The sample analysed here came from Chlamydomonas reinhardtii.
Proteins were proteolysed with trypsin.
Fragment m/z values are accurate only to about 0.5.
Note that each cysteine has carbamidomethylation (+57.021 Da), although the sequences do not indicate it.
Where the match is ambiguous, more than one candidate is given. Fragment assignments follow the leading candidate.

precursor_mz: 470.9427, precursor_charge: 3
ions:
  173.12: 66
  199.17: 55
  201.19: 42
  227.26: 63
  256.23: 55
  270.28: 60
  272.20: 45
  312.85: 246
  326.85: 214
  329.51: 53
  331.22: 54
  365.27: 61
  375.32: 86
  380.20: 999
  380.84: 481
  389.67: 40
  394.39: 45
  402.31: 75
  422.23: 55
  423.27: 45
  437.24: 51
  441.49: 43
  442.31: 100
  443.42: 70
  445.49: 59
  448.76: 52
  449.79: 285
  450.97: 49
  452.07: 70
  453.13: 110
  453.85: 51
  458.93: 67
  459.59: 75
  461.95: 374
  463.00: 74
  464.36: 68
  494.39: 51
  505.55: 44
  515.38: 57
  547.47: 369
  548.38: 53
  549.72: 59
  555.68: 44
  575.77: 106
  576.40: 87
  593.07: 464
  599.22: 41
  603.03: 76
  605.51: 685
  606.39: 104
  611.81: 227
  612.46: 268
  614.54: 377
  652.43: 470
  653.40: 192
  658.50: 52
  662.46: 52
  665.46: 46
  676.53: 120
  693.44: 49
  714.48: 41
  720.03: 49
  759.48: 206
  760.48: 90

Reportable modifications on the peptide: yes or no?
None to report.

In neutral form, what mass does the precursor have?
1409.806 Da, calculated as (m/z − 1.00728) × 3.

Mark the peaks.
402.31 y3 +QVR, 515.38 y4 +I, 662.46 y5 +F, 759.48 y6 +P, 380.20 y6++, 611.81 y10++, 442.31 b4, 652.43 b6 +PI, 326.85 b6++, 375.32 b7++ +P, 653.40 b6 13C, 760.48 y6 13C

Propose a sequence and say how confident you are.
1) TSRPPIPFIQVR (0.99)

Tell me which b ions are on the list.
b4, b6 and b7.

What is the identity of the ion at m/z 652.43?
At m/z 652.43: b6, corresponding to the first 6 residues (TSRPPI), charge 1+.